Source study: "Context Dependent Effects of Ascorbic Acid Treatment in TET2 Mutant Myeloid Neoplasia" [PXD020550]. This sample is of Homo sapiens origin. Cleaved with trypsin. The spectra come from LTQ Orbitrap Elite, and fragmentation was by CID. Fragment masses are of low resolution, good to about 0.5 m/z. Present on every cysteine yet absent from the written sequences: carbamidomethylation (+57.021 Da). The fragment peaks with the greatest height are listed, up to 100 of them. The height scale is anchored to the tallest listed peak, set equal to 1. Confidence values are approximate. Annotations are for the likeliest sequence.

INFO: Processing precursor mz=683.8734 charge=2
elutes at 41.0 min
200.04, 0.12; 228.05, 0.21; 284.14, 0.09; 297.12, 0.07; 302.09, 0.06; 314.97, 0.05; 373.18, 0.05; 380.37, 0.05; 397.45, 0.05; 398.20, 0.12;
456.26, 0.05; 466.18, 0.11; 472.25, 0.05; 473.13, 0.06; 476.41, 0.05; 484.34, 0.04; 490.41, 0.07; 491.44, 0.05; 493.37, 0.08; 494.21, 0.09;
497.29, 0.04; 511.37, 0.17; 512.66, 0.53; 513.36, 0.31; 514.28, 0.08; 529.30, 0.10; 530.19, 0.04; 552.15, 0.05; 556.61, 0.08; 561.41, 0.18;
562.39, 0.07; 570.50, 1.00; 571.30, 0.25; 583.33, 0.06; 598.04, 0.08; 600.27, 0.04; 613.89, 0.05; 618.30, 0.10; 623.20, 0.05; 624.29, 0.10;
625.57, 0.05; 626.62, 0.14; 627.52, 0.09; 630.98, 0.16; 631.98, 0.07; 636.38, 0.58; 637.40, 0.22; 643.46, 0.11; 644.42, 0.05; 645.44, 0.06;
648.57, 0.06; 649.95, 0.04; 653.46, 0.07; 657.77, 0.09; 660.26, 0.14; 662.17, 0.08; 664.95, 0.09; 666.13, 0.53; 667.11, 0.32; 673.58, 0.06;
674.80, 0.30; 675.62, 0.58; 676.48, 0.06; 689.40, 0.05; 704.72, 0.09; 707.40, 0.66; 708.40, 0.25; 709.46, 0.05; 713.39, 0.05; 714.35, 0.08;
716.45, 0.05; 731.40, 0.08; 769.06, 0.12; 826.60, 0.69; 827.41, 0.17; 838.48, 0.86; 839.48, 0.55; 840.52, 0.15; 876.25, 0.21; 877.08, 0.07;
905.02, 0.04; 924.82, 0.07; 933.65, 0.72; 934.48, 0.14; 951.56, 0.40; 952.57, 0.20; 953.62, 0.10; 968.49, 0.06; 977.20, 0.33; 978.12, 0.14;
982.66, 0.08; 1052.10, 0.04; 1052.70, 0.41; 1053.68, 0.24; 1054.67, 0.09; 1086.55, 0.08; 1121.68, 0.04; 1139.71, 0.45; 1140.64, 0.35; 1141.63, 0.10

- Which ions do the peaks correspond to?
  y5 636.38
y6 707.40
y7 838.48
y8 951.56
y8²⁺ 476.41
y9 1052.70
y10 1139.71
y10²⁺ 570.50
b2 228.05
b5 529.30
b6 660.26
b7 731.40
y6-H2O 689.40
y10-H2O 1121.68
b3-H2O 297.12
b4-H2O 398.20
b5-H2O 511.37
b7-H2O 713.39
b7-NH3 714.35
parent-H2O²⁺ 674.80
b5 M+1 530.19
y5 M+1 637.40
y6 M+1 708.40
y7 M+1 839.48
y8 M+1 952.57
y9 M+1 1053.68
y10 M+1 1140.64

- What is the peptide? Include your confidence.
  1. NLSTLMAPTYKK (prob. 99%)

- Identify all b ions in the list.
  b2, b5, b6 and b7.

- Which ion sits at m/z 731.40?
  Ion b7 is the peak at m/z 731.40: the first 7 residues (NLSTLMA), charge 1+.